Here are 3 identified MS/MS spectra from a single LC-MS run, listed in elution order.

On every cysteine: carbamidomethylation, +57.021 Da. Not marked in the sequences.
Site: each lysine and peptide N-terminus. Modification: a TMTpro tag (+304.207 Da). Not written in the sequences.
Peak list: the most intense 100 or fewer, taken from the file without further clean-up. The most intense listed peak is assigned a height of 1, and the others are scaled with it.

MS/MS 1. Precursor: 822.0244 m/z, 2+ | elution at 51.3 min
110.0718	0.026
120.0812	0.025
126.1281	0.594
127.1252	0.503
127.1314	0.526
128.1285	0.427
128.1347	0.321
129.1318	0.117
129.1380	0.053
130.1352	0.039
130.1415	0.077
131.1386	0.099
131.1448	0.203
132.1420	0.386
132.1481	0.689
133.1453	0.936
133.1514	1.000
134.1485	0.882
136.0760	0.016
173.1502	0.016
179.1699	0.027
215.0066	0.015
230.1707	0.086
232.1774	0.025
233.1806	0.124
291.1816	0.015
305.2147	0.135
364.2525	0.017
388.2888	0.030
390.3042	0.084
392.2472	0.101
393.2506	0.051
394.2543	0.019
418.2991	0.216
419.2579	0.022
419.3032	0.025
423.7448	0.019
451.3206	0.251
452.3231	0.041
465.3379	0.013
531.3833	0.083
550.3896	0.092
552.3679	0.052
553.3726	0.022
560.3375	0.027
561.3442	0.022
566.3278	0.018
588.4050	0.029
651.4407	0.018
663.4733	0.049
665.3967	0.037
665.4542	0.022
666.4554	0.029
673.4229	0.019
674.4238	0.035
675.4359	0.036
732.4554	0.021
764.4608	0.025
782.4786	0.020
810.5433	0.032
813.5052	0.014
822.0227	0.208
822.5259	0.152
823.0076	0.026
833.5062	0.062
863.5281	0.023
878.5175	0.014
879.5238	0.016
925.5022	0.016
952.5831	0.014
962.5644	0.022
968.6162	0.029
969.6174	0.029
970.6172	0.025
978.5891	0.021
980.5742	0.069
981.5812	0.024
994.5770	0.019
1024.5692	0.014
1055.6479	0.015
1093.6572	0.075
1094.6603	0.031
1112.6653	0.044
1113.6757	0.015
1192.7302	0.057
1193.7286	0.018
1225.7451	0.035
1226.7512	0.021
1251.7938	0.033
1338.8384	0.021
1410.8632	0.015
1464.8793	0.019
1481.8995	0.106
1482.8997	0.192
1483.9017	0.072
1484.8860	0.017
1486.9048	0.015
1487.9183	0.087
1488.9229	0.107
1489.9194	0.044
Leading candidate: LLGSGTFIVK
Certainty: 99%
Modifications: only the fixed ones; Error: +1.7 ppm; Backbone bonds with an ion: 9 of 9; Protein's organism: Homo sapiens; Termini: one end was not made by the enzyme; Residues the ladder does not order: none
Peak annotations: 133.1514 [reporter ion] | 133.1453 [reporter ion] | 134.1485 [reporter ion] | 132.1481 [reporter ion] | 126.1281 [reporter ion] | 127.1314 [reporter ion] | 127.1252 [reporter ion] | 128.1285 [reporter ion] | 132.1420 [reporter ion] | 128.1347 [reporter ion] | 451.3206 [y1] | 418.2991 [b1] | 822.0227 [precursor^2] | 131.1448 [reporter ion] | 822.5259 [precursor^2+i] | 305.2147 [tag ion] | 129.1318 [reporter ion] | 131.1386 [reporter ion] | 550.3896 [y2] | 390.3042 [a1] | 531.3833 [b2] | 130.1415 [reporter ion] | 1093.6572 [b8] | 980.5742 [b7] | 833.5062 [b6] | 1192.7302 [b9] | 129.1380 [reporter ion] | 663.4733 [y3] | 1112.6653 [y8] | 452.3231 [y1+i] | 130.1352 [reporter ion] | 675.4359 [b4] | 1225.7451 [y9] | 810.5433 [y4] | 1094.6603 [b8+i] | 588.4050 [b3] | 969.6174 [y6+i] | 968.6162 [y6] | 120.0812 [imm(F)] | 419.3032 [b1+i] | 970.6172 [y6+2i] | 981.5812 [b7+i] | 962.5644 [b7-18] | 732.4554 [b5] | 1226.7512 [y9+i] | 1193.7286 [b9+i] | 1113.6757 [y8+i] | 1055.6479 [y7] | 952.5831 [a7] | 813.5052 [precursor-17^2]

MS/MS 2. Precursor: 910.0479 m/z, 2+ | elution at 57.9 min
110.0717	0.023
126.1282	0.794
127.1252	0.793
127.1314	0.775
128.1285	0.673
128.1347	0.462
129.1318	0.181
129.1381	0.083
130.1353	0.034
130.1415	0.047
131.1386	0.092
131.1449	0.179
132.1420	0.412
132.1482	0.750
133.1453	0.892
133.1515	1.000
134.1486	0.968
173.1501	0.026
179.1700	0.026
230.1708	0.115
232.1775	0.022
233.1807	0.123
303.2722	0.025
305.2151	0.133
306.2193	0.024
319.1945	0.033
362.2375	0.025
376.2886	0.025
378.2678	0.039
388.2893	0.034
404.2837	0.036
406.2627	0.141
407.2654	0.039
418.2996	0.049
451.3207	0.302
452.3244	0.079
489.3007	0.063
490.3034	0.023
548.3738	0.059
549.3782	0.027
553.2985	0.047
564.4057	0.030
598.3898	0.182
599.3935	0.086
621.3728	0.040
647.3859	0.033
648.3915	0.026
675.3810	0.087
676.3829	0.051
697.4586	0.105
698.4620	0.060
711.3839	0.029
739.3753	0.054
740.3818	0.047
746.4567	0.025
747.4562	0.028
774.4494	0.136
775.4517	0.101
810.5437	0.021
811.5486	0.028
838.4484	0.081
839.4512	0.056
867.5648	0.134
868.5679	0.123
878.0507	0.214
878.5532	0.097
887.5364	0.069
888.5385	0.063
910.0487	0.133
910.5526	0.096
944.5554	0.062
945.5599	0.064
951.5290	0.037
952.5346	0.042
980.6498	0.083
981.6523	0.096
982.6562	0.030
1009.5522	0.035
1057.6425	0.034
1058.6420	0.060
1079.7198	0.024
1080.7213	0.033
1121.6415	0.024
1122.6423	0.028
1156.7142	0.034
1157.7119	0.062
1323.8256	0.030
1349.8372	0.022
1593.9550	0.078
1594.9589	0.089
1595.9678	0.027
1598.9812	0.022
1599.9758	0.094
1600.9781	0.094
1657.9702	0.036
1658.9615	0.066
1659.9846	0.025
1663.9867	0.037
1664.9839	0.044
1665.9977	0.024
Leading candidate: TM[Oxidation]WVIGLVFK as its M+1 isotope
Certainty: 99%
Modifications: oxidation on M2; Backbone bonds with an ion: 9 of 9; Protein's organism: Homo sapiens; Residues the ladder does not order: none
Peak annotations: 133.1515 [reporter ion] | 134.1486 [reporter ion] | 133.1453 [reporter ion] | 126.1282 [reporter ion] | 127.1252 [reporter ion] | 127.1314 [reporter ion] | 132.1482 [reporter ion] | 128.1285 [reporter ion] | 128.1347 [reporter ion] | 132.1420 [reporter ion] | 451.3207 [y1] | 598.3898 [y2] | 129.1318 [reporter ion] | 131.1449 [reporter ion] | 406.2627 [b1] | 774.4494 [b4-64] | 867.5648 [y5] | 305.2151 [tag ion] | 868.5679 [y5+i] | 697.4586 [y3] | 775.4517 [b4-64+i] | 981.6523 [y6+i] | 131.1386 [reporter ion] | 675.3810 [b3-64] | 599.3935 [y2+i] | 129.1381 [reporter ion] | 980.6498 [y6] | 838.4484 [b4] | 452.3244 [y1+i] | 887.5364 [b5-64] | 945.5599 [b6-64+i] | 888.5385 [b5-64+i] | 489.3007 [b2-64] | 1157.7119 [b8-64+i] | 944.5554 [b6-64] | 698.4620 [y3+i] | 1058.6420 [b7-64+i] | 839.4512 [b4+i] | 739.3753 [b3] | 676.3829 [b3-64+i] | 740.3818 [b3+i] | 553.2985 [b2] | 130.1415 [reporter ion] | 952.5346 [b5+i] | 407.2654 [b1+i] | 378.2678 [a1] | 951.5290 [b5] | 1057.6425 [b7-64] | 130.1353 [reporter ion] | 1156.7142 [b8-64] | 1080.7213 [y7+i] | 982.6562 [y6+2i] | 711.3839 [a3] | 811.5486 [y4+i] | 1122.6423 [b7+i] | 1079.7198 [y7] | 306.2193 [tag ion+i] | 1121.6415 [b7] | 490.3034 [b2-64+i] | 810.5437 [y4]

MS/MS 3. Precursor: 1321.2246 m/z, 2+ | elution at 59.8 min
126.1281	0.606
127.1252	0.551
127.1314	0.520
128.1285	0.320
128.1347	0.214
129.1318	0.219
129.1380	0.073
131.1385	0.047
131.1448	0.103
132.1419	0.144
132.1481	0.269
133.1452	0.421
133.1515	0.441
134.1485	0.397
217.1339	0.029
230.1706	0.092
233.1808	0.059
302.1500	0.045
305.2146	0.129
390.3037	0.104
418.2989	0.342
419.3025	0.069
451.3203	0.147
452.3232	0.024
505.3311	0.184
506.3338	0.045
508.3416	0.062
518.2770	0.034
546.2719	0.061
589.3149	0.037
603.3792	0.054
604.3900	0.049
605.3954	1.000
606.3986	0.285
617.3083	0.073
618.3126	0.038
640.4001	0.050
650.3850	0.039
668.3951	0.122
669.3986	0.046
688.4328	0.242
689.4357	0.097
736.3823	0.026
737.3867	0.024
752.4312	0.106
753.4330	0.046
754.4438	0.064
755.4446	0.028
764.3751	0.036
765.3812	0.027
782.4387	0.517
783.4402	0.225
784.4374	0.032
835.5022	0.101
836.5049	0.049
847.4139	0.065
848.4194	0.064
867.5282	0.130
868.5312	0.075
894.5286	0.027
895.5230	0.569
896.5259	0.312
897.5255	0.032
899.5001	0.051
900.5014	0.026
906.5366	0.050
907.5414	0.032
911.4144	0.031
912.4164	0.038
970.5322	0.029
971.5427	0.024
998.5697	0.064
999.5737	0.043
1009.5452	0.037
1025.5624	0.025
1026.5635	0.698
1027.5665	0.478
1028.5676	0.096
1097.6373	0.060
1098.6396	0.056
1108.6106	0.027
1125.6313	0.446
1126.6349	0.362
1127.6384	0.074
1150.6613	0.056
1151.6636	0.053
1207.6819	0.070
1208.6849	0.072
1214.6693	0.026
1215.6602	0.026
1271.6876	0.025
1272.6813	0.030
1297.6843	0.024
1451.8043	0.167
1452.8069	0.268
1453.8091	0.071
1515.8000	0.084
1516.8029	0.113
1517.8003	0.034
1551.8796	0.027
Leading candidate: LSYNIMVPFGPFAFM[Oxidation]PGK as its M+1 isotope
Certainty: 99%
Modifications: oxidation on M15; Backbone bonds with an ion: 15 of 17; Protein's organism: Homo sapiens; Residues the ladder does not order: P8-F9, P11-F12
Peak annotations: 605.3954 [y3] | 1026.5635 [b6] | 126.1281 [reporter ion] | 895.5230 [b5] | 127.1252 [reporter ion] | 127.1314 [reporter ion] | 782.4387 [b4] | 1027.5665 [b6+i] | 1125.6313 [b7] | 133.1515 [reporter ion] | 133.1452 [reporter ion] | 134.1485 [reporter ion] | 1126.6349 [b7+i] | 418.2989 [b1] | 128.1285 [reporter ion] | 896.5259 [b5+i] | 606.3986 [y3+i] | 132.1481 [reporter ion] | 1452.8069 [y11-64+i] | 688.4328 [y4-64] | 783.4402 [b4+i] | 129.1318 [reporter ion] | 128.1347 [reporter ion] | 505.3311 [b2] | 1451.8043 [y11-64] | 451.3203 [y1] | 132.1419 [reporter ion] | 867.5282 [a5] | 305.2146 [tag ion] | 668.3951 [b3] | 1516.8029 [y11+i] | 752.4312 [y4] | 390.3037 [a1] | 131.1448 [reporter ion] | 835.5022 [y5-64] | 689.4357 [y4-64+i] | 1028.5676 [b6+2i] | 1515.8000 [y11] | 868.5312 [a5+i] | 1127.6384 [b7+2i] | 129.1380 [reporter ion] | 617.3083 [internal PFGPFA] | 1208.6849 [y9-64+i] | 1453.8091 [y11-64+2i] | 1207.6819 [y9-64] | 419.3025 [b1+i] | 998.5697 [a6] | 754.4438 [a4] | 508.3416 [y2] | 546.2719 [internal PFGPF] | 1097.6373 [a7] | 1098.6396 [a7+i] | 1150.6613 [y8-64] | 1151.6636 [y8-64+i] | 899.5001 [y5] | 906.5366 [y6-64] | 640.4001 [a3] | 836.5049 [y5-64+i] | 131.1385 [reporter ion] | 669.3986 [b3+i] | 753.4330 [y4+i] | 506.3338 [b2+i] | 302.1500 [internal PFG] | 999.5737 [a6+i] | 650.3850 [b3-18] | 618.3126 [internal PFGPFA+i] | 1009.5452 [b6-17] | 1517.8003 [y11+2i] | 897.5255 [b5+2i] | 907.5414 [y6-64+i] | 784.4374 [b4+2i] | 1272.6813 [y9+i] | 970.5322 [y6] | 755.4446 [a4+i] | 1108.6106 [b7-17] | 1214.6693 [y8] | 900.5014 [y5+i] | 1271.6876 [y9] | 971.5427 [y6+i] | 452.3232 [y1+i]

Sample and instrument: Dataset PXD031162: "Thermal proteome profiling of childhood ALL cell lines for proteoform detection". The material is from Homo sapiens. Experimental condition: material: cells; health: childhood B cell precursor acute lymphoblastic leukemia; extract: soluble protein after heat treatment; fraction: 56. The sample was digested using trypsin. The fragmentation method was HCD, and the measurements were made on Q Exactive HF.